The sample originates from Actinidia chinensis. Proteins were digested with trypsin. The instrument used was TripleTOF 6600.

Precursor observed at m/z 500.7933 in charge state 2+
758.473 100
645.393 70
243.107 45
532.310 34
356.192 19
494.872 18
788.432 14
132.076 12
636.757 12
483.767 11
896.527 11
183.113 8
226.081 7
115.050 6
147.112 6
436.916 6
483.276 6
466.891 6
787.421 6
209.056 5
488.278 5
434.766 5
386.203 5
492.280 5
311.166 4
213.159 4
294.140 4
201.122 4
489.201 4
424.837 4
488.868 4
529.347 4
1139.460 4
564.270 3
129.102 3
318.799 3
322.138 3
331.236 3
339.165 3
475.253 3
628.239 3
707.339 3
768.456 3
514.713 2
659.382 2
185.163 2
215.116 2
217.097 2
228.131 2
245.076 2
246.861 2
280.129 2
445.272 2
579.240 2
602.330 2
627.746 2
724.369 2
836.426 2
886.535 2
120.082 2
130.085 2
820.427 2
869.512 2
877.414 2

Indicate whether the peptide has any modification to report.
No, there is none to report.

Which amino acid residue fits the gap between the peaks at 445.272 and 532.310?
The residue matching the gap of 87.038 is serine (S), residue mass 87.032.

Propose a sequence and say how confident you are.
NQILSNAIK
ID confidence: 0.99
Other candidates: none found

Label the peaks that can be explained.
129.10 -> y1-H2O; 130.09 -> y1-NH3; 147.11 -> y1; 183.11 -> int LS-H2O; 201.12 -> int LS; 215.12 -> a2; 226.08 -> b2-NH3; 243.11 -> b2; 331.24 -> y3; 339.17 -> b3-NH3; 356.19 -> b3; 386.20 -> int LSNA; 434.77 -> y8-H2O^2; 445.27 -> y4; 492.28 -> parent-NH3^2; 532.31 -> y5; 645.39 -> y6; 724.37 -> b7-NH3; 758.47 -> y7; 869.51 -> y8-NH3; 886.54 -> y8

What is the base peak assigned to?
m/z 758.473: y7, the last 7 residues (ILSNAIK), charge 1+.

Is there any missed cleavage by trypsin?
Zero.

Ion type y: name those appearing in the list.
y1, y3, y4, y5, y6, y7 and y8.